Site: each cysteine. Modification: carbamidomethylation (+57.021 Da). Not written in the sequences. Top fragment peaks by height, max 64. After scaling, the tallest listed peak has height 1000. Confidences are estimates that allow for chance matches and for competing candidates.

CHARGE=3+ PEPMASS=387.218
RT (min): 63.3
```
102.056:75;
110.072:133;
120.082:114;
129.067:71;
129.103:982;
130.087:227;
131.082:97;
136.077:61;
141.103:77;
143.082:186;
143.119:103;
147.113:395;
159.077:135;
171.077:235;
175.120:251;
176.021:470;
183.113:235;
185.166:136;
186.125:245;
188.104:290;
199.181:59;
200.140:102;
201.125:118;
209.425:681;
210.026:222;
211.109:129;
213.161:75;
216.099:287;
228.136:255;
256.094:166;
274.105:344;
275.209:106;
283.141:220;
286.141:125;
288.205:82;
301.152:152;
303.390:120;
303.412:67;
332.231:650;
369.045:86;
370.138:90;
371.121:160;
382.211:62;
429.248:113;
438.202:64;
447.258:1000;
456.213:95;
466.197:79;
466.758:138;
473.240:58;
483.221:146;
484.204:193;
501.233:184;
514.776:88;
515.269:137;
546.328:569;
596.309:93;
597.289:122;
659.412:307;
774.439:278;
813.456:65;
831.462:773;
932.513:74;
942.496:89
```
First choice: INTGDLVN(deam)GKK, probability 99%
Calculated monoisotopic mass: 1158.6245 Da
Explained intensity: 68%
Backbone bonds with an ion: 9 of 10
Order taken from the database: I1-N2
Marked peaks:
447.258  y4
129.103  y1-H2O
831.462  y8
332.231  y3
546.328  y5
147.113  y1
274.105  internal-TGD
659.412  y6
188.104  internal-NT-CO
216.099  internal-NT
774.439  y7
228.136  b2
186.125  internal-GK
130.087  y1-NH3
484.204  b5-NH3
501.233  b5
256.094  internal-TGD-H2O
301.152  internal-N(deam)GK
483.221  b5-H2O
466.758  y9++
515.269  y10-NH3++
185.166  internal-LV-CO
159.077  internal-TG
211.109  b2-NH3
286.141  internal-GDL
597.289  b6-NH3
429.248  y4-H2O
275.209  y2
200.140  a2
131.082  internal-TG-CO
596.309  b6-H2O
514.776  y10-H2O++
213.161  internal-LV
932.513  y9
813.456  y8-H2O
473.240  a5

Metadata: The sample was obtained from Drosophila melanogaster. Cleavage enzyme: trypsin. Fragmentation was done with HCD.